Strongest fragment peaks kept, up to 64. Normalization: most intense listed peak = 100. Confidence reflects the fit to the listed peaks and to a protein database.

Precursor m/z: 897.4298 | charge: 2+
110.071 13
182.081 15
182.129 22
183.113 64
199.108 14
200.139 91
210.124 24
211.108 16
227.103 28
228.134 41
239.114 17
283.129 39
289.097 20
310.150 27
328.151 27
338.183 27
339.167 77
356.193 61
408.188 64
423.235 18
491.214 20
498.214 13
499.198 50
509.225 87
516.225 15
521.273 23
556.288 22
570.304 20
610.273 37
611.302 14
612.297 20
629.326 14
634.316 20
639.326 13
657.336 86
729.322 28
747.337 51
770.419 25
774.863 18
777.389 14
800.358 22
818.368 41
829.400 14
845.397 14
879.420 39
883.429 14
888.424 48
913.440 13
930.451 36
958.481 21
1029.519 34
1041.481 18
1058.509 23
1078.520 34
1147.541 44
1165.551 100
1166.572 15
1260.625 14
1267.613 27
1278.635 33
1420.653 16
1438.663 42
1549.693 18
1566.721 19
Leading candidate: QVQC(cam)ISFIAHTPETY
Match confidence: 0.99
PTMs: carbamidomethylation on C4; Chemical formula: C80H120N20O25S; Calculated monoisotopic mass: 1792.8454 Da; Mass error: -0.2 ppm; Share of listed intensity explained: 72%; Bond coverage: 11 of 14; Source protein: Ribulose bisphosphate carboxylase small subunit, chloroplastic (RBCS, A0A9D5BGR9); Position in protein: 166-180; Observed mass: 1792.845 Da
Labelled peaks: y_10 1165.551 | a_2 200.139 | y_4 509.225 | b_3-NH3 339.167 | b_3 356.193 | y_6 747.337 | b_4-NH3 499.198 | p-H2O^2+ 888.424 | y_10-H2O 1147.541 | y_12 1438.663 | b_2 228.134 | y_7 818.368 | y_2 283.129 | y_5 610.273 | b_9-H2O 1029.519 | y_9 1078.520 | y_11 1278.635 | int. PE 227.103 | y_6-H2O 729.322 | int. TPE 328.151 | int. AHT 310.150 | b_3-H2O 338.183 | b_2-H2O 210.124 | y_7-H2O 800.358 | b_8-H2O 958.481 | int. QC(cam) 289.097 | y_4-H2O 491.214 | b_11-H2O^2+ 634.316 | y_13 1566.721 | y_13-H2O^2+ 774.863 | int. IAHT 423.235 | y_13-NH3 1549.693 | int. HT 239.114 | b_2-NH3 211.108 | y_12-H2O 1420.653 | b_10-H2O 1166.572 | b_4 516.225 | y_1 182.081 | y_11-H2O 1260.625 | int. TP 199.108 | b_5-H2O 611.302 | b_7-H2O 845.397 | y_8-H2O 913.440 | immonium H 110.071 | b_4-H2O 498.214

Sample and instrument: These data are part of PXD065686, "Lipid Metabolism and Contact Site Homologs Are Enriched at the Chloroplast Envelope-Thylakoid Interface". The sample was sourced from Lathyrus oleraceus. Recorded for this sample: material: chloroplast membrane fraction; extract: sucrose gradient membrane fraction, in-gel tryptic digest. Proteins were digested with trypsin. Instrument of acquisition: Orbitrap Eclipse.